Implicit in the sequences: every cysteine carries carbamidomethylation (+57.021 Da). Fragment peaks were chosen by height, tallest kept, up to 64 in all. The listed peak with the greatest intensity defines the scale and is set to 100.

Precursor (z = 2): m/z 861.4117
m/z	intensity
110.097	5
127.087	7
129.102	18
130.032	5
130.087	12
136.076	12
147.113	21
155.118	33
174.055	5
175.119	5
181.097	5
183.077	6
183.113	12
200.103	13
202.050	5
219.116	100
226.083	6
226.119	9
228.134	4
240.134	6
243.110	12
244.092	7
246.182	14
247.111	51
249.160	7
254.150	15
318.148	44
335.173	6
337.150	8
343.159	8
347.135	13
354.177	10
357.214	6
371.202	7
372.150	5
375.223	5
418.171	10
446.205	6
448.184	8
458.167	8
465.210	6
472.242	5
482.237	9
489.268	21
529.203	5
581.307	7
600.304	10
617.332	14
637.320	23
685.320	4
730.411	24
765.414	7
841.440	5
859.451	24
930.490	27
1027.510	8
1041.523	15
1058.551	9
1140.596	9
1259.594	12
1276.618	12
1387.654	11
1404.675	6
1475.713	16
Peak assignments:
- y1, 147.113
- y2, 246.182
- y3, 375.223
- y4, 489.268
- y6, 730.411
- y7, 859.451
- y8, 930.490
- y9, 1058.551
- y10, 1276.618
- y11, 1404.675
- y12, 1475.713
- b2, 247.111
- b3, 318.148
- b4, 446.205
- y1-H2O, 129.102
- y1-NH3, 130.087
- y3-H2O, 357.214
- y4-NH3, 472.242
- y5-NH3, 600.304
- y7-H2O, 841.440
- y9-NH3, 1041.523
- y10-NH3, 1259.594
- y11-NH3, 1387.654
- b2-CH4SO, 183.113
- b3-CH4SO, 254.150
- a2, 219.116
- internal AQ, 200.103
- internal NE-H2O, 226.083
- internal QN, 243.110
- internal NE, 244.092
- internal NEV, 343.159
- internal QW[+31.9898], 347.135
- internal QNE, 372.150
- internal AQW[+31.9898], 418.171
Match: M[+15.9949]VAQW[+31.9898]QAELQNEVK (90%)
Modified residues: oxidation on M1 and dioxidation on W5
Elemental formula: C73H116N20O26S
Theoretical neutral mass: 1720.8090 Da
Precursor error: -0.1 ppm
Share of listed intensity explained: 69%
Backbone bonds with an ion: 11 of 13
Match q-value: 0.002
Order taken from the database: M1-V2, L9-Q10

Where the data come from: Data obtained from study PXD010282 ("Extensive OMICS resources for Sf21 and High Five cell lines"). Species listed for the study: Spodoptera frugiperda and Trichoplusia ni. Recorded for this sample: strain: Sf21; material: cells; extract: tryptic peptides, high pH reversed-phase prefractionated; method: MaxQuant Andromeda peak list, HCD FTMS. The proteins had been digested by trypsin. Note that fragments of known charge are reported as if singly charged.